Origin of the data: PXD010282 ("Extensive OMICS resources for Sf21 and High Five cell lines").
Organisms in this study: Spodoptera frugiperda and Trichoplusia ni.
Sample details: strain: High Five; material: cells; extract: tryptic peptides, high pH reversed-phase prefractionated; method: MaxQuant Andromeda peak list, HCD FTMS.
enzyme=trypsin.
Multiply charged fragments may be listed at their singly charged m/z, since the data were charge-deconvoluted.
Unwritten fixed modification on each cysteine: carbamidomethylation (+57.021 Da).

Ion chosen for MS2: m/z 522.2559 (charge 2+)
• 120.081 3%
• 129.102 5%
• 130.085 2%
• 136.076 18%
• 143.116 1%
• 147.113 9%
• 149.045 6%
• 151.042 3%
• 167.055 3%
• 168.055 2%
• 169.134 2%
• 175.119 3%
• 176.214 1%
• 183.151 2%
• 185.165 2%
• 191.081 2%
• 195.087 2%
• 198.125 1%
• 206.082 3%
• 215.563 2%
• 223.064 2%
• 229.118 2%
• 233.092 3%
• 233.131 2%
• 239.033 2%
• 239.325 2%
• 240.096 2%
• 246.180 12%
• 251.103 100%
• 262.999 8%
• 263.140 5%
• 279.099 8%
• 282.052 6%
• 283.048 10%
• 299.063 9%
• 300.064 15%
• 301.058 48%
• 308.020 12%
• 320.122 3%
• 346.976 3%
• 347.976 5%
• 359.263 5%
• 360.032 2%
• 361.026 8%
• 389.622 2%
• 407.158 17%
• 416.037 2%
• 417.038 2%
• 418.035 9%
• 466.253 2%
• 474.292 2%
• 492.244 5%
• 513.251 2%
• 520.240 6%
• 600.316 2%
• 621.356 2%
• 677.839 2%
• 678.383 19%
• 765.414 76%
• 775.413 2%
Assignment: DYSGFDIVK, firm
Mods: none | Calculated monoisotopic mass: 1042.4971 Da | Intensity explained: 57% | Bonds covered: 7 of 8 | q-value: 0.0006 | Order not shown by the fragments: D1-Y2
Annotation:
- imm. F, 120.08
- y1-H2O, 129.10
- y1-NH3, 130.09
- imm. Y, 136.08
- y1, 147.11
- internal DI, 229.12
- y2, 246.18
- a2, 251.10
- b2, 279.10
- internal GFD, 320.12
- y3, 359.26
- internal SGFD, 407.16
- y4, 474.29
- parent-H2O 2+, 513.25
- y5, 621.36
- y6, 678.38
- y7, 765.41